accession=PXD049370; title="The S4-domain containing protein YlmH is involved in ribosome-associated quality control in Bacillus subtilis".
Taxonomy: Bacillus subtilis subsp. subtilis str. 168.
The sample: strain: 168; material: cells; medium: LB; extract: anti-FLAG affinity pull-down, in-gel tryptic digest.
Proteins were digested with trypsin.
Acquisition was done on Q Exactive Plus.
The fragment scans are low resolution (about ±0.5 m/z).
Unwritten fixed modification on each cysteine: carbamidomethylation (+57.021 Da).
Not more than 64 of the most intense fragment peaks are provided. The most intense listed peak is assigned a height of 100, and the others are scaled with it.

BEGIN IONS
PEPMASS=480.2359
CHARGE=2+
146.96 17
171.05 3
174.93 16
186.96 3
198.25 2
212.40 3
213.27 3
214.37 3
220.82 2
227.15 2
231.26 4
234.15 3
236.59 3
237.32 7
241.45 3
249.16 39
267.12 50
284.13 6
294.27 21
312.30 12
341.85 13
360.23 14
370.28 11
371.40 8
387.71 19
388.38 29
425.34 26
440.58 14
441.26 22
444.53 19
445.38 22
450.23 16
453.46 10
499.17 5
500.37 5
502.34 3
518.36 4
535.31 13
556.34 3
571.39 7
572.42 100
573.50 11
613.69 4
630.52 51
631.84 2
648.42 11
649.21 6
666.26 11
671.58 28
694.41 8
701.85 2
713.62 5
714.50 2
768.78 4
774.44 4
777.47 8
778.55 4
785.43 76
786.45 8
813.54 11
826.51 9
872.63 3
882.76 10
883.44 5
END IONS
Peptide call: SSNVFMFK
Confidence: 99%
Competing matches: none
PTMs: none; Bonds covered: 7 of 7; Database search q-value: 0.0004; From protein: Penicillin-binding protein 2A (pbpA, P54488); Position in protein: 451-458; Taxon: Bacillus subtilis; Measured neutral mass: 958.457 Da
Annotation:
- y_1+ or a_2+, 146.96
- b_2+, 174.93
- y_2+, 294.27
- a_4+, 360.23
- b_4-H2O+, 370.28
- b_4+, 388.38
- y_3+, 425.34
- b_5-NH3+, 518.36
- b_5+, 535.31
- y_4+, 572.42
- y_4+ iso1, 573.50
- b_6-H2O+, 648.42
- b_6+, 666.26
- y_5+, 671.58
- y_6+, 785.43
- y_6+ iso1, 786.45
- b_7+, 813.54
- y_7+, 872.63